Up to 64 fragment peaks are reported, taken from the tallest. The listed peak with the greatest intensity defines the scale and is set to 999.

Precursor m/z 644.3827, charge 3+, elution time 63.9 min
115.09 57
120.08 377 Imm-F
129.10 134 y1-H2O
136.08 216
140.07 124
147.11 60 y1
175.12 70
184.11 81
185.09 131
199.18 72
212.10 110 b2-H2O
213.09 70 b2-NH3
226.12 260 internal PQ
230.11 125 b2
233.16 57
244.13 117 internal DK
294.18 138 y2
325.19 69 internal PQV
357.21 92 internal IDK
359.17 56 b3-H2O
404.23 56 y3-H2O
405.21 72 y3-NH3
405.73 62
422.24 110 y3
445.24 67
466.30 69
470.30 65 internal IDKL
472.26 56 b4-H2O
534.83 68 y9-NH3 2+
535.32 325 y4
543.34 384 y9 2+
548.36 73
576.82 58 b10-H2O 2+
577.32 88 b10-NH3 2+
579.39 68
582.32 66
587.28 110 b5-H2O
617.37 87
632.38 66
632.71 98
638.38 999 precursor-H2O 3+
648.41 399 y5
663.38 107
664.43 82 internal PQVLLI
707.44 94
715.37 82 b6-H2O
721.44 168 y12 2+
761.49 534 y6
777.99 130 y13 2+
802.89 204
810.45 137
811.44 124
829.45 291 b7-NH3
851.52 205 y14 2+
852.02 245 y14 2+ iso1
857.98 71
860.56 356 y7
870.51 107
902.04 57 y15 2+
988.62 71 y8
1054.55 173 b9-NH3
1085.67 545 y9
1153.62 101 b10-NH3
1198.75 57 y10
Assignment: QTFIDKLPQVLLIQFK
How sure: 99%
Other contenders: -
Order not shown by the fragments: D5-K6

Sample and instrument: Protease used: trypsin. The spectra were recorded on Orbitrap Ascend.